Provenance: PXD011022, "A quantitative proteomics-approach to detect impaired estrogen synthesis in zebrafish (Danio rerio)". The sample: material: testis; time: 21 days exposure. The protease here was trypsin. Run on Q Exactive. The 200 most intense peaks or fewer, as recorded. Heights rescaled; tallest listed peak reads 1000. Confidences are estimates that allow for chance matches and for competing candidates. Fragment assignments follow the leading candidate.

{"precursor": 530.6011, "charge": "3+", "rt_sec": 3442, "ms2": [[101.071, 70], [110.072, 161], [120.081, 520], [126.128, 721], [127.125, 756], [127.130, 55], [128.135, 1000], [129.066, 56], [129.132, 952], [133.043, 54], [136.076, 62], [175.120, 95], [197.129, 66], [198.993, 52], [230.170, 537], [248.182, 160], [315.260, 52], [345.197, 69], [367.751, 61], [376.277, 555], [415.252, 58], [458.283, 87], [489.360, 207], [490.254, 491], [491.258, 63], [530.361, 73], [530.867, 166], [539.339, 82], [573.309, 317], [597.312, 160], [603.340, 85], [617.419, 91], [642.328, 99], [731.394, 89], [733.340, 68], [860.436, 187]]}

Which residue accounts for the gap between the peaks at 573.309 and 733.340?
Gap: 160.031 | Match: cysteine (C) with carbamidomethylation | Residue mass: 160.031

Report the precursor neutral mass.
Computed: 1588.781 Da. Method: (m/z − 1.00728) × 3.

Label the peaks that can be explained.
175.120 [y1 +R], 597.312 [y5], 345.197 [b1 +[+229.1629]-D], 458.283 [b2 +I], 573.309 [b3 +D], 733.340 [b4 +C[+57.0215]], 110.072 [immonium H], 120.081 [immonium F], 133.043 [immonium C(cam)], 230.170 [tag ion], 126.128 [reporter ion], 127.125 [reporter ion], 127.130 [reporter ion], 128.135 [reporter ion], 129.132 [reporter ion]

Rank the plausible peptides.
[+229.1629]-DIDC[+57.0215]FLGLHDR
Estimated confidence: 99%
Probable co-eluting peptide: [+229.1629]-MELQEIQLK[+229.1629] [z=3] - 376.277 [y1], 489.360 [y2], 490.254 [b2], 603.340 [b3], 617.419 [y3], 731.394 [b4], 860.436 [b5]